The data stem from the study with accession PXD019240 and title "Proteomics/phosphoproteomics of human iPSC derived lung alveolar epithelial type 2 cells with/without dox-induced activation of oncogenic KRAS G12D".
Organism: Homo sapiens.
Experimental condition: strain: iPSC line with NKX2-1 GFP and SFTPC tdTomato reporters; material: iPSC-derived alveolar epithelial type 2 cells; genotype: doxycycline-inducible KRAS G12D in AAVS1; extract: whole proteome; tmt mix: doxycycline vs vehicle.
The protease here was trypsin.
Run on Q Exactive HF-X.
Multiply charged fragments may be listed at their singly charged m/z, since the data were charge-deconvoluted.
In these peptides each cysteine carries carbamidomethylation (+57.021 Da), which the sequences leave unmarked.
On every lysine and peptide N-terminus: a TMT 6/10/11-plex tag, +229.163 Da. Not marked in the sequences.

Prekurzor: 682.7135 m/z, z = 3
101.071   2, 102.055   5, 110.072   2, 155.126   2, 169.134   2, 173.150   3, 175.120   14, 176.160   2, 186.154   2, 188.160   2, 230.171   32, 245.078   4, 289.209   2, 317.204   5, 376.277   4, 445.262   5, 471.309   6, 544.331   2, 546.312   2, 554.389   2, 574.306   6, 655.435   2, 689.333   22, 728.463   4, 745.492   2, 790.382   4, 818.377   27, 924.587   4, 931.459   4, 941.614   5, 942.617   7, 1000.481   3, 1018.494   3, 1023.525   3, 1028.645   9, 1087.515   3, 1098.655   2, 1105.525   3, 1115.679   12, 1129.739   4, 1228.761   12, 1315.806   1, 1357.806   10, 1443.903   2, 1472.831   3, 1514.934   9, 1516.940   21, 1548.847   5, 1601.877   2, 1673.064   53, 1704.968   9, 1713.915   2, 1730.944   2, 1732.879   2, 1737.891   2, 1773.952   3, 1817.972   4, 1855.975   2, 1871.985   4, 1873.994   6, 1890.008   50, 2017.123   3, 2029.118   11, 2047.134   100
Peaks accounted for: whole tag 230.171; b5 818.377; b4 689.333; y1 175.120; y9 1228.761; y8 1115.679; y10 1357.806; y7 1028.645; b3 574.306; y6²⁺ 471.309; b1 317.204; y6 941.614; imm. E 102.055; b2 445.262; b6 931.459; y4-NH3 728.463; a5 790.382; y6-NH3 924.587; b7 1018.494; b8 1105.525; b8-H2O 1087.515; y11 1472.831; b7-H2O 1000.481; a1 289.209; y4 745.492; y8-NH3 1098.655; a3 546.312; imm. Q 101.071; y12 1601.877
Candidates, best first:
1. SQEDEISSPVNKVR, probability 99%
Modifications: only the fixed ones
Formula: C81[13C]8H150N22[15N]2O30
Matched intensity: 38%
Backbone bonds with an ion: 10 of 13
Protein's organism: Homo sapiens
Neutral mass: 2045.119 Da
Residues the ladder does not order: P9-V10, N11-V13